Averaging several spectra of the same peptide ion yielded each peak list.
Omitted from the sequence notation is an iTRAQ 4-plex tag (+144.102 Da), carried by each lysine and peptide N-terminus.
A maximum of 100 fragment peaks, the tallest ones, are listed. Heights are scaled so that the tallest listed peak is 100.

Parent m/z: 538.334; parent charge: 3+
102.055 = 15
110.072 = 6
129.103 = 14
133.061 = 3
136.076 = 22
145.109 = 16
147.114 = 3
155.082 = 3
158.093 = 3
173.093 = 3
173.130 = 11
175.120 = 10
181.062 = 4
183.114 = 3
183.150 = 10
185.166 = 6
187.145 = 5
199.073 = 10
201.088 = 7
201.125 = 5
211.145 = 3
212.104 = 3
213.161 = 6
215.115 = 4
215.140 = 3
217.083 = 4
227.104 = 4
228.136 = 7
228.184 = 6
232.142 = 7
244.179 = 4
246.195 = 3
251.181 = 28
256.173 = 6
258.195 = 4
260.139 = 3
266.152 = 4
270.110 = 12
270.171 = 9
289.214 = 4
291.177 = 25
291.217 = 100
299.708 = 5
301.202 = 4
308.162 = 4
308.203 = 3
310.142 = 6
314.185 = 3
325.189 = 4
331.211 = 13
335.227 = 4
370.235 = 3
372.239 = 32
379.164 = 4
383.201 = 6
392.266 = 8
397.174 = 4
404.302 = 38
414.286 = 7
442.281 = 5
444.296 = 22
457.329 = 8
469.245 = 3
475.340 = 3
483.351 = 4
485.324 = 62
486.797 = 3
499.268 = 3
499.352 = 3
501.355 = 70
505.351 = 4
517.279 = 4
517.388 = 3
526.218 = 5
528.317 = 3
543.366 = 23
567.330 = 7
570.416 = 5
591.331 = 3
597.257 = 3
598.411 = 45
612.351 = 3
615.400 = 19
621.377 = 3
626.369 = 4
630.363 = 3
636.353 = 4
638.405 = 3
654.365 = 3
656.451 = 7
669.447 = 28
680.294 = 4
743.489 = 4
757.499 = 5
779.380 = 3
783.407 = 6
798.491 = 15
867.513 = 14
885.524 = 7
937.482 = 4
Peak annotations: 291.22 y1 | 501.36 y3 | 485.32 b3 | 598.41 b4 | 404.30 y2 | 372.24 b2 | 251.18 y3^2 | 669.45 b5 | 615.40 y4 | 145.11 intact tag | 798.49 b6 | 102.06 immonium E | 867.51 b7-H2O | 173.13 int(SI-CO) | 199.07 int(ES-H2O) | 183.15 int(PI-CO) | 457.33 a3 | 885.52 b7 | 201.09 int(AE) | 228.14 int(IN) | 201.13 int(SI) | 570.42 a4 | 483.35 y3-H2O | 244.18 b1 | 217.08 int(ES) | 325.19 int(INP) | 212.10 int(NP) | 308.20 y4^2 | 173.09 int(AE-CO) | 211.15 int(PI) | 183.11 int(SI-H2O)
Candidate: VQLLAESINPIK 99%
Elemental formula: C68[13C]6H129N17[15N]2O20
Explained intensity: 59%
Order taken from the database: none

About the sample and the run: The biological material was derived from Plasmodium falciparum. Fragmented using HCD.